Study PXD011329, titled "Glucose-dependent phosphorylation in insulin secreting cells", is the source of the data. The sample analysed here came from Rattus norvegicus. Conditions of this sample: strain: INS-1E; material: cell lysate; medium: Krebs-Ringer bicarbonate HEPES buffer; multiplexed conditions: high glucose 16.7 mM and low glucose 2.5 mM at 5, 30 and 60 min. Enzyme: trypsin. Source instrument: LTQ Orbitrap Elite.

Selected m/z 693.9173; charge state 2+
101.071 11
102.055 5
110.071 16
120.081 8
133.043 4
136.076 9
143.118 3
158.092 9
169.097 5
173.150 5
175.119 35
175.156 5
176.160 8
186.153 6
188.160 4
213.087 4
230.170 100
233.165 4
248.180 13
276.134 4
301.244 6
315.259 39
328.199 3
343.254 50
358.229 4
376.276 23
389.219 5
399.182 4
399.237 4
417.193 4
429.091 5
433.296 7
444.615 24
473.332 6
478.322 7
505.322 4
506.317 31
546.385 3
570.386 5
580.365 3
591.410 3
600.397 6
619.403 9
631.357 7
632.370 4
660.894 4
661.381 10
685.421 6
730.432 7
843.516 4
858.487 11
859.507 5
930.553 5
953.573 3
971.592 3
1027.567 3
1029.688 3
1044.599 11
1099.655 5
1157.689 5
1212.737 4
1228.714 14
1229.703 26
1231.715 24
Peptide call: [+229.1629]-LNSSVQLAGLR
Reliability: 0.99
Modified residues: a TMT 6/10/11-plex tag on the N-terminus | Calculated mass: 1385.8194 Da | Species: Rattus norvegicus | Precursor neutral mass: 1385.820 Da | Order not fixed by the main ion series: L7-L10
Annotation:
101.071 11 imm. Q
102.055 5 ?
110.071 16 ?
120.081 8 ?
133.043 4 ?
136.076 9 ?
143.118 3 ?
158.092 9 y1-NH3
169.097 5 ?
173.150 5 ?
175.119 35 y1
175.156 5 ?
176.160 8 ?
186.153 6 ?
188.160 4 ?
213.087 4 ?
230.170 100 tag ion
233.165 4 ?
248.180 13 ?
276.134 4 ?
301.244 6 ?
315.259 39 a1
328.199 3 y3-NH3
343.254 50 b1
358.229 4 ?
376.276 23 ?
389.219 5 ?
399.182 4 ?
399.237 4 y4-NH3
417.193 4 ?
429.091 5 ?
433.296 7 ?
444.615 24 ?
473.332 6 ?
478.322 7 ?
505.322 4 ?
506.317 31 ?
546.385 3 ?
570.386 5 ?
580.365 3 ?
591.410 3 ?
600.397 6 ?
619.403 9 ?
631.357 7 b4
632.370 4 ?
660.894 4 ?
661.381 10 ?
685.421 6 ?
730.432 7 b5
843.516 4 y8
858.487 11 b6
859.507 5 ?
930.553 5 y9
953.573 3 b7-H2O
971.592 3 ?
1027.567 3 y10-NH3
1029.688 3 ?
1044.599 11 y10
1099.655 5 ?
1157.689 5 ?
1212.737 4 b10
1228.714 14 ?
1229.703 26 ?
1231.715 24 ?